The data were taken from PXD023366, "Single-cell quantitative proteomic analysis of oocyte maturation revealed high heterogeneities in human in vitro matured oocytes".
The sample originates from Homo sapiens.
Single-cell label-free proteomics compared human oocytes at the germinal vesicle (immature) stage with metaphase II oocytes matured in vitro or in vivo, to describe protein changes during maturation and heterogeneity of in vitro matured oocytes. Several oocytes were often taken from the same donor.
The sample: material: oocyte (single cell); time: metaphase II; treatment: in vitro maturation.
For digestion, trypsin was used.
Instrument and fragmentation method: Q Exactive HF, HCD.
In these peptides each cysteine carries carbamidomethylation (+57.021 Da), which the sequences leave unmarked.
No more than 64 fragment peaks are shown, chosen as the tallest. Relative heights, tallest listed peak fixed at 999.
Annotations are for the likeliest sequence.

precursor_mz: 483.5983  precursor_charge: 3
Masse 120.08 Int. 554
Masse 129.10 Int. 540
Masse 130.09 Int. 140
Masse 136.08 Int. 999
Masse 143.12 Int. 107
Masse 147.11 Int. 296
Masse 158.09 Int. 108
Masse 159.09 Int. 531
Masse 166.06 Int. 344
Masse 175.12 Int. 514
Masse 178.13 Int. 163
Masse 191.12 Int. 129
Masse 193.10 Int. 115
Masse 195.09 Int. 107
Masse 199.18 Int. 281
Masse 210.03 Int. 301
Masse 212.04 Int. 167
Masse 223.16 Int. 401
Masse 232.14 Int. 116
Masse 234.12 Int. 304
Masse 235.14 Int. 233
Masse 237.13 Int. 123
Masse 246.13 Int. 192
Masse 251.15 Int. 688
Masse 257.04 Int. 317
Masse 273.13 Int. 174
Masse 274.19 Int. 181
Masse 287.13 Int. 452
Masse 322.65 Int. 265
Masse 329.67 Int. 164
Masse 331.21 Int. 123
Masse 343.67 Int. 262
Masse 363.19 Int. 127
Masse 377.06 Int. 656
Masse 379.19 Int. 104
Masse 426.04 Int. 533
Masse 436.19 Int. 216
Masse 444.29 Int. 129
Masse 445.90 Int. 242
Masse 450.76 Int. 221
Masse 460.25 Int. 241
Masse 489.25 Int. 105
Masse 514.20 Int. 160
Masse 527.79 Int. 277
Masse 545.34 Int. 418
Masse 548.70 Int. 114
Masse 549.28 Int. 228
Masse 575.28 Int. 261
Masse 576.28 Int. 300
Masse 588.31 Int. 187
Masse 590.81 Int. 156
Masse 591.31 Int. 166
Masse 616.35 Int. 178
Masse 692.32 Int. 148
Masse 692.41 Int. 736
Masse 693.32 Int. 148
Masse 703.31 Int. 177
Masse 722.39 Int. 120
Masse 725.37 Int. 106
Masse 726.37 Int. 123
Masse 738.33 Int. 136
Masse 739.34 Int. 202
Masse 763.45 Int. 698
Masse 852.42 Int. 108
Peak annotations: 175.12 is y1 +R, 232.14 is y2 +G, 331.21 is y3 +V, 444.29 is y4 +L, 545.34 is y5 +T, 692.41 is y6 +F, 763.45 is y7 +A, 450.76 is y8++ +H, 527.79 is y10++ +PG, 445.90 is y13+++ +HGS, 251.15 is b2 +LH, 549.28 is b6, 343.67 is b7++ +H, 379.19 is b8++ +A, 158.09 is y1-NH3, 590.81 is y12-H2O++, 591.31 is y12-NH3++, 223.16 is a2, 120.08 is imm F
Suggested sequence: LHGSPGHAFTLVGR, probability 0.99
Mods: none
Molecular formula: C65H101N21O17
Monoisotopic mass: 1447.7684 Da
Error: +3.2 ppm
Organism: Homo sapiens
Precursor neutral mass: 1447.773 Da